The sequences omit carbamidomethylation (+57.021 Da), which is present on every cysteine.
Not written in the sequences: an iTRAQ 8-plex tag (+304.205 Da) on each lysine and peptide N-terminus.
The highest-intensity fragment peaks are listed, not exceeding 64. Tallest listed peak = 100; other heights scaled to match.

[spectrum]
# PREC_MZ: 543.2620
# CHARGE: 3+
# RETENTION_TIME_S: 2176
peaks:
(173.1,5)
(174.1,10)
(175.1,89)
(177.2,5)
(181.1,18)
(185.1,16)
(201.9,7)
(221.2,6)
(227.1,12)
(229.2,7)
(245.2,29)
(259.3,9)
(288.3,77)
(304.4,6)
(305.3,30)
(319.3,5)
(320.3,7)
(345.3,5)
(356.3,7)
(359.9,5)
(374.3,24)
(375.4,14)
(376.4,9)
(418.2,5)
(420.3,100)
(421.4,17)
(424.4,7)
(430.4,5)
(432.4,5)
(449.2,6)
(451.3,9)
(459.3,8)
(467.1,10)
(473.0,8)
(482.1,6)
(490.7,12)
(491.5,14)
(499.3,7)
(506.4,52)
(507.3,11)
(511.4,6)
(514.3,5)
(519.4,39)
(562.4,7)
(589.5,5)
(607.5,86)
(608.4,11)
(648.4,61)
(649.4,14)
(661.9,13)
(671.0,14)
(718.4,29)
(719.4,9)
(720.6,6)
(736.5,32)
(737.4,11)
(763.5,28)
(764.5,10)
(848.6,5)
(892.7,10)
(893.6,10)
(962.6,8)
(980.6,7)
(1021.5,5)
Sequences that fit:
- DVEDEETW(+31.99)IR: 0.90
PTMs: dioxidation on W8
Precursor mass error: -2.3 ppm
Share of listed intensity explained: 66%
Bonds covered: 9 of 9
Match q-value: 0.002
Order not shown by the fragments: none
Peak labels:
- 175.1: y1
- 288.3: y2
- 304.4: y4++
- 420.3: b1
- 421.4: b1 isotope
- 424.4: y6-H2O++
- 490.7: y7++
- 506.4: y3
- 507.3: y3 isotope
- 511.4: b6++
- 519.4: b2
- 607.5: y4
- 608.4: y4 isotope
- 648.4: b3
- 649.4: b3 isotope
- 661.9: b8-H2O++
- 671.0: b8++
- 718.4: b9-H2O++ or y5-H2O
- 736.5: y5
- 737.4: y5 isotope
- 763.5: b4
- 764.5: b4 isotope
- 980.6: y7
- 1021.5: b6

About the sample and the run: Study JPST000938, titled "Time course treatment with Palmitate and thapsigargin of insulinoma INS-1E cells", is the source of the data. Organism(s): Rattus rattus. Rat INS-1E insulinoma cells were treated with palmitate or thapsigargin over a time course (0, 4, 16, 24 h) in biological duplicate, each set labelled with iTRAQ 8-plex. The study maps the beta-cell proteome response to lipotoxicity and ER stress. Sample details: material: INS-1E insulinoma cells; strain: INS-1E. Peptides were produced with trypsin as the protease. Instrument and fragmentation method: LTQ Orbitrap Velos, CID. Low-resolution MS/MS; allow 0.5 m/z on fragment masses.